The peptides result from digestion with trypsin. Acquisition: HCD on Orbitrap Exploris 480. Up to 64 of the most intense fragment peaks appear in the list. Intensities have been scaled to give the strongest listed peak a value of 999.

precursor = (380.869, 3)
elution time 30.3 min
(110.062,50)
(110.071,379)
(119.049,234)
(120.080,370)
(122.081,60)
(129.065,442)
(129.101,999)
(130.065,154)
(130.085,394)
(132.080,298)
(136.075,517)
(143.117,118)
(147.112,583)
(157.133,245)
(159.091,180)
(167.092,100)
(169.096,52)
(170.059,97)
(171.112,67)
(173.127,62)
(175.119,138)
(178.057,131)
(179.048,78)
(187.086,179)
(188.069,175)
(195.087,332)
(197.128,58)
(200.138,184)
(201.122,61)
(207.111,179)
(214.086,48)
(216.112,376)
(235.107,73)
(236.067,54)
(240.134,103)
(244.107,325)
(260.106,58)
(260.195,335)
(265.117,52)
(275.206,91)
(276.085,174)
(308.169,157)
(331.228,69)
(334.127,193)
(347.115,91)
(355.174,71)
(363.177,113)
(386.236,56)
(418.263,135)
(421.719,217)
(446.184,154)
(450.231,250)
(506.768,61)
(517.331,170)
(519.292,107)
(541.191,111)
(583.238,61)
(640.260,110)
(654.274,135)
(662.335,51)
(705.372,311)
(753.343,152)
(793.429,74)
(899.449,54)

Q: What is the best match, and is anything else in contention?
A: GALGHWC(cam)VIK
Reliability: near certain
Other possibilities: none in contention

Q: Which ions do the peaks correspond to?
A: 129.101 (y1-H2O); 147.112 (y1); 129.065 (b2); 130.085 (y1-NH3); 110.071 (imm. H); 260.195 (y2); 705.372 (y5); 450.231 (y7++); 421.719 (y6++); 159.091 (imm. W); 308.169 (internal-LGH); 446.184 (internal-WC(cam)V); 541.191 (internal-GHWC(cam)); 519.292 (y4); 506.768 (y8++); 583.238 (internal-HWC(cam)V); 899.449 (y7)

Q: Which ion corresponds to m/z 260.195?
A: At m/z 260.195: y2, corresponding to the last 2 residues (IK), charge 1+.

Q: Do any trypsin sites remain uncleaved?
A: None.

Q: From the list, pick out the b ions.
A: b2.

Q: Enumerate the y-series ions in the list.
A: y1, y2, y4, y5, y6, y7 and y8.